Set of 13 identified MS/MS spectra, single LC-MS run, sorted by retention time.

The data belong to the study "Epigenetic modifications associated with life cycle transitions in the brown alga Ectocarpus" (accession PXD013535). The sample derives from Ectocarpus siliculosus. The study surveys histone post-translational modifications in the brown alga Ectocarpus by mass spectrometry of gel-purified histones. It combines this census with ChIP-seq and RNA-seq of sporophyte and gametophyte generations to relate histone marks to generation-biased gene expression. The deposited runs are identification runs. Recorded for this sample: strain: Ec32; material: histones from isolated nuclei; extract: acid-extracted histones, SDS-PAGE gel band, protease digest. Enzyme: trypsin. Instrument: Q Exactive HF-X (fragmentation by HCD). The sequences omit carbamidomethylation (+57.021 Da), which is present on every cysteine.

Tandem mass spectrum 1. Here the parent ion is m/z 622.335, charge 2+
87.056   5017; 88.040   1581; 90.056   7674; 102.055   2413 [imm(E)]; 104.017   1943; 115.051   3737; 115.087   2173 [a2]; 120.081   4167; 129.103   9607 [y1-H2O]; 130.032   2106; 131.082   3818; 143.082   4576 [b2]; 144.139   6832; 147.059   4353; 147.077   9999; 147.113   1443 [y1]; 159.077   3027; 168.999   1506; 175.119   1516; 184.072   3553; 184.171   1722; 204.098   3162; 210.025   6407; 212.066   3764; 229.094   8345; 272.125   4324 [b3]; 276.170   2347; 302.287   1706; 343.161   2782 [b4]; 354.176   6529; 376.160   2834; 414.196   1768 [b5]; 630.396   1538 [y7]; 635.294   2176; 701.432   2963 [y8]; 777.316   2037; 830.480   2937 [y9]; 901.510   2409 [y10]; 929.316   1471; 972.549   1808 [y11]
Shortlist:
1) AAEAAEAAAAAAKK | 99%
Formula: C52H90N16O19; Share of listed intensity explained: 28%; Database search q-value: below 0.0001; Observed mass: 1242.655 Da

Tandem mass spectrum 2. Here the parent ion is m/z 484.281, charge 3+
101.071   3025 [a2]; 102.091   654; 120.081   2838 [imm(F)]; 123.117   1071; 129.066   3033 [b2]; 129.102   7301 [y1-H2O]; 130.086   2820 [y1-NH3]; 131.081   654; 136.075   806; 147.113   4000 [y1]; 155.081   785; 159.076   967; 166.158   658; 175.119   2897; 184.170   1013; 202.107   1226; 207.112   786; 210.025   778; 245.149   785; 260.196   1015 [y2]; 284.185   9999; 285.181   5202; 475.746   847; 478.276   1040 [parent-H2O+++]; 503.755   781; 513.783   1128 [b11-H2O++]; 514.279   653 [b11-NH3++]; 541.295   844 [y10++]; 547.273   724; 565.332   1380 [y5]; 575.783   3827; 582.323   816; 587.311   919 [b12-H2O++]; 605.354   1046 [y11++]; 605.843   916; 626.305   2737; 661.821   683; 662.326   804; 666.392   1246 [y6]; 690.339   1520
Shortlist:
1) GALKKGTETGTFIK | 99%
Formula: C65H111N17O20; Share of listed intensity explained: 44%; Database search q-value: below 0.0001; Observed mass: 1449.821 Da

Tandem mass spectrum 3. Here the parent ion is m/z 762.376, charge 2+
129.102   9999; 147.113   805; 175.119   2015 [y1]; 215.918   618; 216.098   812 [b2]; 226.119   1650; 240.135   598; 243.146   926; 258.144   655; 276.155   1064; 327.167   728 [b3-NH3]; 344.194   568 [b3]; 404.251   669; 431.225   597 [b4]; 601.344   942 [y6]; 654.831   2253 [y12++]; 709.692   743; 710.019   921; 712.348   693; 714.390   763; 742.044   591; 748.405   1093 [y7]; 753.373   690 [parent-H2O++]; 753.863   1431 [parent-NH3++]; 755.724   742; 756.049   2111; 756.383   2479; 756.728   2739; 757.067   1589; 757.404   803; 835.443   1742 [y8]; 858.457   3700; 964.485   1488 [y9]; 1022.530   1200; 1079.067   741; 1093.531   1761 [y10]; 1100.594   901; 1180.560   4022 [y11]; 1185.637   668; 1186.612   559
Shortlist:
1) TNKSEESFAANVAR | 99%
Formula: C63H102N20O24; Share of listed intensity explained: 34%; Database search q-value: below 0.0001; Observed mass: 1522.737 Da
Likely co-fragmented peptide: KIESEKEDLINKPDEIKEK, charge 3, m/z 762.41; its peaks: y1 147.113, y2 276.155, y3 404.251, y7 858.457, y9 1100.594, b10 1185.637

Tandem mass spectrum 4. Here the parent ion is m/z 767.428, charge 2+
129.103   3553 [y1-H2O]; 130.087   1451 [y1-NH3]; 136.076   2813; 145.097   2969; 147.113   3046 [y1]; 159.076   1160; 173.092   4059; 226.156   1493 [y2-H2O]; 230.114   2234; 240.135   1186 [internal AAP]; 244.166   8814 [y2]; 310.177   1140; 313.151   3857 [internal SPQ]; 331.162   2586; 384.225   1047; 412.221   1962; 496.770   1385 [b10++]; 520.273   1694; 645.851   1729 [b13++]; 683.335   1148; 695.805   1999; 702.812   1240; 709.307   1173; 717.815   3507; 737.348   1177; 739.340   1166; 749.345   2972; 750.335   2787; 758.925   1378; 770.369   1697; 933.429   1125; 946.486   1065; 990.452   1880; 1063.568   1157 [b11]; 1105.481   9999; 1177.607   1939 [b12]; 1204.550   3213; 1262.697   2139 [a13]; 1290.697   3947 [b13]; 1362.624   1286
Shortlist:
1) RAAPSPQGNIANLPK | 90%
Formula: C66H112N22O20; Share of listed intensity explained: 37%; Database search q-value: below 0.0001; Observed mass: 1532.841 Da
Likely co-fragmented peptide: TAGTVDGYSYSTANK, charge 2, m/z 767.85; its peaks: b2 173.092, b3 230.114, b4 331.162, y5 520.273, y6 683.335, y7 770.369, y8 933.429, y9 990.452, y10 1105.481, y11 1204.550, y13 1362.624

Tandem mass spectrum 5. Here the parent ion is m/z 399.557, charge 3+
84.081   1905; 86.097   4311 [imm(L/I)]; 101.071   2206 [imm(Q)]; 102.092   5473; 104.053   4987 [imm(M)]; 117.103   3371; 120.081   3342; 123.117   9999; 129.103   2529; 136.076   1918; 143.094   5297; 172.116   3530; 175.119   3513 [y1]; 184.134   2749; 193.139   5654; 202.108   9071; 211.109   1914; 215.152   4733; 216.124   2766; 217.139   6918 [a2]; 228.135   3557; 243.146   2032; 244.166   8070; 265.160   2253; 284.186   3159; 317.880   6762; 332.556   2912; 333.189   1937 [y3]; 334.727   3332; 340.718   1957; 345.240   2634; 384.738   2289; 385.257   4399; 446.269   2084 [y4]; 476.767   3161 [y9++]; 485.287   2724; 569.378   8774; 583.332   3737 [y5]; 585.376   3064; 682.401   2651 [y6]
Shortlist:
1) MLAAQVHIGTR | 99%
Formula: C51H89N17O14S; Share of listed intensity explained: 23%; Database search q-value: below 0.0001; Observed mass: 1195.649 Da

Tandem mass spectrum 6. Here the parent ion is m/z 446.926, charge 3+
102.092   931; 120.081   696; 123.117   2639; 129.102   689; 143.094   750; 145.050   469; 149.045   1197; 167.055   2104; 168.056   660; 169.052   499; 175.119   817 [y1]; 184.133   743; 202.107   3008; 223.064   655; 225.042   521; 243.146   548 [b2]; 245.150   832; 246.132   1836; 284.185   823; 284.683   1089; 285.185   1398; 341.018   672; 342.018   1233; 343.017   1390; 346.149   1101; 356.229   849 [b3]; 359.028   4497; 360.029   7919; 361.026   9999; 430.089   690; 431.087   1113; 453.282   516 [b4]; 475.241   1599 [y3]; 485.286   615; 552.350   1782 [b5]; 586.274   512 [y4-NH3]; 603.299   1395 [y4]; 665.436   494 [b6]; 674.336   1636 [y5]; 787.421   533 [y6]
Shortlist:
1) NKLPVLAQWNR | 99%
Formula: C61H99N19O15; Share of listed intensity explained: 17%; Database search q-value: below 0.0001; Observed mass: 1337.756 Da

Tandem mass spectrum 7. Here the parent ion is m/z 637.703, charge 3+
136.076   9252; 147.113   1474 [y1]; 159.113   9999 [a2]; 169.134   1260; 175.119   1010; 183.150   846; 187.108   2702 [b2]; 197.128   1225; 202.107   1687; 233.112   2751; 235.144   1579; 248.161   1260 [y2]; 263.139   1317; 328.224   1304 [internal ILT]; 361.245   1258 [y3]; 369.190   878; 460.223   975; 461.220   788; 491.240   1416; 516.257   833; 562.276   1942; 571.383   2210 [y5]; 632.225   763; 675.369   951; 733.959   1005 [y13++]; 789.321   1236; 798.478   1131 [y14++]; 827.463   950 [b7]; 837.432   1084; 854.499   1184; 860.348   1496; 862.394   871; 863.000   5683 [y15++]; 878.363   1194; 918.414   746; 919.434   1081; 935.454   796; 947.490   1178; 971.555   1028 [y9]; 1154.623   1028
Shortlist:
1) SVEEIRLISGQQPILTK | 99%
Formula: C84H147N23O27; Share of listed intensity explained: 42%; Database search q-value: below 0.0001; Observed mass: 1910.087 Da

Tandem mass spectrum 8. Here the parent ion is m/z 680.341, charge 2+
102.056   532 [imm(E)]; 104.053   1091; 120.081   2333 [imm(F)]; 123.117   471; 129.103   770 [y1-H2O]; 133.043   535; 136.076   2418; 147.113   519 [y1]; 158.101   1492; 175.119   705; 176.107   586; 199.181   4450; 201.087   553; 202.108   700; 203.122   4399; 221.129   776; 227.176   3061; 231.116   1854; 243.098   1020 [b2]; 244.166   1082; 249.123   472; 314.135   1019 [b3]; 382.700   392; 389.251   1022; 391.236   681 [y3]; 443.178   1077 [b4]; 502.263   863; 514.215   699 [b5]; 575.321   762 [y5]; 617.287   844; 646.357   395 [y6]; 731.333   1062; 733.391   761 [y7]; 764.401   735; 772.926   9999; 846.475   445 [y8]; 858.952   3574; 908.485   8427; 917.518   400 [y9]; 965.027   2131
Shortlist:
1) (+42.01)-AEAEALSAPSPFK | 99%
Formula: C61H94N14O21; Share of listed intensity explained: 18%; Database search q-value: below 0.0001; Observed mass: 1358.667 Da

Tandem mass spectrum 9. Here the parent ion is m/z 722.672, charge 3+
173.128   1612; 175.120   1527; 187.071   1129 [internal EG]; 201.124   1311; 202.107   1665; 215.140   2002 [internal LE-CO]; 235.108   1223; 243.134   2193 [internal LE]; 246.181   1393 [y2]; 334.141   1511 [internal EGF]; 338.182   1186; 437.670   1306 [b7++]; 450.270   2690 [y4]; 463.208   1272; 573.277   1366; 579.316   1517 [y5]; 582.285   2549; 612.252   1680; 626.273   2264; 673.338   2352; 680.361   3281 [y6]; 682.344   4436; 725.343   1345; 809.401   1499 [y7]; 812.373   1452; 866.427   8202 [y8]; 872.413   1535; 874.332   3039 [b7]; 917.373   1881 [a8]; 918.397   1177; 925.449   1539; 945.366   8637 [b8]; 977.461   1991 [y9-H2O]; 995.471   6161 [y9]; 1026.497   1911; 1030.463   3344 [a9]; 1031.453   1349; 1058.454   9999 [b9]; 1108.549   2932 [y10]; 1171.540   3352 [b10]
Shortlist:
1) (-17.03)-QFDDNDRAILEGETEGFVK | 99%
Formula: C94H140N24O35; Share of listed intensity explained: 66%; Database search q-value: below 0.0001; Observed mass: 2164.994 Da

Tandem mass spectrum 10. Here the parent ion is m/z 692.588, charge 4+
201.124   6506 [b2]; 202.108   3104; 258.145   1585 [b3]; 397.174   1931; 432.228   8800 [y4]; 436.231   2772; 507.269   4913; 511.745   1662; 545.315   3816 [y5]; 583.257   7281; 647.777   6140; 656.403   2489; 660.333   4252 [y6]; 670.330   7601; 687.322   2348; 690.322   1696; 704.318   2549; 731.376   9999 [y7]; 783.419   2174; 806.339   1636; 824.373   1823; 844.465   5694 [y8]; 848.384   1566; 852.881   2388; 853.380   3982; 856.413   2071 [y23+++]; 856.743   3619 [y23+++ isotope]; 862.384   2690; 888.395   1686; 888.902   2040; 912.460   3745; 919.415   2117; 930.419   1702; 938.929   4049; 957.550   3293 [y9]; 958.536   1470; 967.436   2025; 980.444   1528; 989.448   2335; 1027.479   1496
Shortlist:
1) SLGM(+15.99)SLDFHETKDGFELIADLPGMK | 90%
Formula: C122H191N29O40S2; Share of listed intensity explained: 37%; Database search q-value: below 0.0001; Observed mass: 2766.323 Da

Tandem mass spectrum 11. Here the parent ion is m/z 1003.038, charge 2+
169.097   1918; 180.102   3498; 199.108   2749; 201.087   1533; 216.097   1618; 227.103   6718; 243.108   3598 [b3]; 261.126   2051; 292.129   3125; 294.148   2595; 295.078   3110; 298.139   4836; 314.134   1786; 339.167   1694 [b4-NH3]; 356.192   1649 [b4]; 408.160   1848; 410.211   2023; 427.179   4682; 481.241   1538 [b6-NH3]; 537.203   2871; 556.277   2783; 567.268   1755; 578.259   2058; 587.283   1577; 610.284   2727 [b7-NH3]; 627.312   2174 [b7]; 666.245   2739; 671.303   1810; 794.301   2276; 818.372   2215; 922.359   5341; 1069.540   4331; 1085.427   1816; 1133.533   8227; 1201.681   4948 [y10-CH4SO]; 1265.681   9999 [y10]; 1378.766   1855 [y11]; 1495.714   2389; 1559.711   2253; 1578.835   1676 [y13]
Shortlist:
1) ANGLAAEIPEDLYM(+15.99)LIKK | 90%
Formula: C90H149N21O28S; Share of listed intensity explained: 26%; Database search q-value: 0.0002; Observed mass: 2004.061 Da

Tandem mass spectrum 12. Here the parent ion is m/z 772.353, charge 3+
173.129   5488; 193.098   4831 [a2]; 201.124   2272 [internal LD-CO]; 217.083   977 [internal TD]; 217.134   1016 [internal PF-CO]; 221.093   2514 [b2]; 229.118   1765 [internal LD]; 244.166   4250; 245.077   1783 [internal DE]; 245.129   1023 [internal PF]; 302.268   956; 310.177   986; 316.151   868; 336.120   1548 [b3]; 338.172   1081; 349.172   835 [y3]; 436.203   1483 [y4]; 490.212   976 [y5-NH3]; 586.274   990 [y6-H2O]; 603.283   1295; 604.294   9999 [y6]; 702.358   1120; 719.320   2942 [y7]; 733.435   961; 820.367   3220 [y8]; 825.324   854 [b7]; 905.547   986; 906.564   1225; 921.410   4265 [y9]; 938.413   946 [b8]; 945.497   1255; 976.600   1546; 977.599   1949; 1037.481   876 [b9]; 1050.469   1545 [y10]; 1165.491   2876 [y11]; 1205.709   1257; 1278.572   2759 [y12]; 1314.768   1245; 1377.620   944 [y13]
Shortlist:
1) GYDPFMNLVLDETTDPASSDK | 99%
Formula: C100H151N23O38S; Share of listed intensity explained: 67%; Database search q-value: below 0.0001; Observed mass: 2314.037 Da

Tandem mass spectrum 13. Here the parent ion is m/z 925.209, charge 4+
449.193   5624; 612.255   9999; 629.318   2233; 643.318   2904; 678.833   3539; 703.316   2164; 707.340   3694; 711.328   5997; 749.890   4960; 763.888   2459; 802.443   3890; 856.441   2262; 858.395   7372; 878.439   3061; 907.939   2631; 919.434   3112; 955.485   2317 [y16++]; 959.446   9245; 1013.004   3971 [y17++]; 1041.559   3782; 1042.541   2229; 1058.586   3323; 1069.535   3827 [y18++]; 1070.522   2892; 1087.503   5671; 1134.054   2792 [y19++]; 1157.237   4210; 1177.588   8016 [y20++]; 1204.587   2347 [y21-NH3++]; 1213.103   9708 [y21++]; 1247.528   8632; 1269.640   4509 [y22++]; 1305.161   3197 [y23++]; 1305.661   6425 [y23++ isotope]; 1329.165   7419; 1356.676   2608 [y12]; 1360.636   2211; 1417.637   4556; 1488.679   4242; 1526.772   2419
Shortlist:
1) QTPISFSEAQALASELDAYRYLECSALTQHGLK | 90%
Formula: C162H253N43O54S; Share of listed intensity explained: 28%; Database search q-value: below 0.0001; Observed mass: 3696.807 Da